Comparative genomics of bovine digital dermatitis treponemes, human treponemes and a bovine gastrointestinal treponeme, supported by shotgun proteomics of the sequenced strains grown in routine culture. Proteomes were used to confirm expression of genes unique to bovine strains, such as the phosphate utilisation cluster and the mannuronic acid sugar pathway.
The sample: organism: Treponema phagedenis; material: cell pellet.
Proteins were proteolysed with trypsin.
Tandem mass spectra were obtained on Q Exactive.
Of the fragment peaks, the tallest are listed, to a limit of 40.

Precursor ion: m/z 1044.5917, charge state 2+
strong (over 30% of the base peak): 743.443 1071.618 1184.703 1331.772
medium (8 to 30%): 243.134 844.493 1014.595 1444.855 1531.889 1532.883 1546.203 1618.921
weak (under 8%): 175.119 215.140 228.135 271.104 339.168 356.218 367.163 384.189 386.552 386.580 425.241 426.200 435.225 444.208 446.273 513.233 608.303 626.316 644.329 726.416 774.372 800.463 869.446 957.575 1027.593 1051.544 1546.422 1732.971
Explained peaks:
| m/z | ion |
|---|---|
| 175.12 | y1 |
| 446.27 | y4 |
| 743.44 | y7 |
| 844.49 | y8 |
| 957.58 | y9 |
| 1014.60 | y10 |
| 1071.62 | y11 |
| 1184.70 | y12 |
| 1331.77 | y13 |
| 1444.86 | y14 |
| 1531.89 | y15 |
| 1618.92 | y16 |
| 1732.97 | y17 |
| 243.13 | b2 |
| 356.22 | b3 |
| 644.33 | b6 |
| 726.42 | y7-17 |
| 626.32 | b6-18 |
| 215.14 | a2 |
| 228.14 | int. LN |
| 435.23 | int. SSLF |
| 444.21 | int. ELNS |
| 1532.88 | y15 M+1 |
Peptide: IELNSSLFLGGLTPSLGTLR (very high)
Chemical formula: C94H158N24O29; Calculated mass: 2087.1627 Da; Error: +3.0 ppm; Protein match: PF03932 family protein CutC (cutC, A0A0B7GXN4); Neutral mass: 2087.169 Da; Residues whose order the peaks leave open: I1-E2, P14-L16, G17-L19